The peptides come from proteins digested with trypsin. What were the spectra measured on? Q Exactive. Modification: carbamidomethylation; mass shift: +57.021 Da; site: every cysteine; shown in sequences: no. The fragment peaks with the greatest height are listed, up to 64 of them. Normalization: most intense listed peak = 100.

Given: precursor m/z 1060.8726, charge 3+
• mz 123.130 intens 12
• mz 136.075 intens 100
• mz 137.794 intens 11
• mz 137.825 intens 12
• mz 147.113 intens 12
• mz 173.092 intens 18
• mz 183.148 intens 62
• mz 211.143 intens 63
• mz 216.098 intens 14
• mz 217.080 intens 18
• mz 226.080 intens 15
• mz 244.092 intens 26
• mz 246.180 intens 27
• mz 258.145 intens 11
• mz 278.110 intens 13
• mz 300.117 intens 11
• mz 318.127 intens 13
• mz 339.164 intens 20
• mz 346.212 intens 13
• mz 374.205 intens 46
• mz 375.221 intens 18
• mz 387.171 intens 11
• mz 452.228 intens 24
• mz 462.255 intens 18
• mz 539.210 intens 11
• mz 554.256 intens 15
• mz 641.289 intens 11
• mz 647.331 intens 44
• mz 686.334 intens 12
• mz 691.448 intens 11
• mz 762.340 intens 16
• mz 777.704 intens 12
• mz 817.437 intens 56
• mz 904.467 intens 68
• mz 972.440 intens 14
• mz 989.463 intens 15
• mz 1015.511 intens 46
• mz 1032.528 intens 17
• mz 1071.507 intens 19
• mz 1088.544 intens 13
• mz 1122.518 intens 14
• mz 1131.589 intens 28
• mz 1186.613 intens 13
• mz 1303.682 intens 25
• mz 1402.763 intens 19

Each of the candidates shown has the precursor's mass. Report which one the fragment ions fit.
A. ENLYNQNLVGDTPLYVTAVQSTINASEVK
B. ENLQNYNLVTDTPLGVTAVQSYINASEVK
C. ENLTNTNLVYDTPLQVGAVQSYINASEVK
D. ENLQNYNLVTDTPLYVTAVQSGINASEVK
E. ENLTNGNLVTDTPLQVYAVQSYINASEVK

Best fit: D
Count of matched b and y ions: 9 for A, 9 for B, 6 for C, 15 for D and 6 for E.

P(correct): 99%
Assignments:
  136.075 imm Y
  147.113 y1
  173.092 TA internal
  183.148 PL-CO internal
  211.143 PL internal
  216.098 a2
  217.080 TD internal
  226.080 b2-H2O
  244.092 b2
  246.180 y2
  258.145 y5-H2O 2+
  278.110 NY internal
  300.117 TDT-H2O internal
  318.127 TDT internal
  339.164 b3-H2O
  374.205 PLY internal
  375.221 y3
  462.255 y4
  647.331 y6
  762.340 b6
  817.437 y8
  904.467 y9
  972.440 b8-NH3
  989.463 b8
  1015.511 y10-NH3
  1032.528 y10
  1071.507 b9-NH3
  1088.544 b9
  1131.589 y11
  1303.682 y13
  1402.763 y14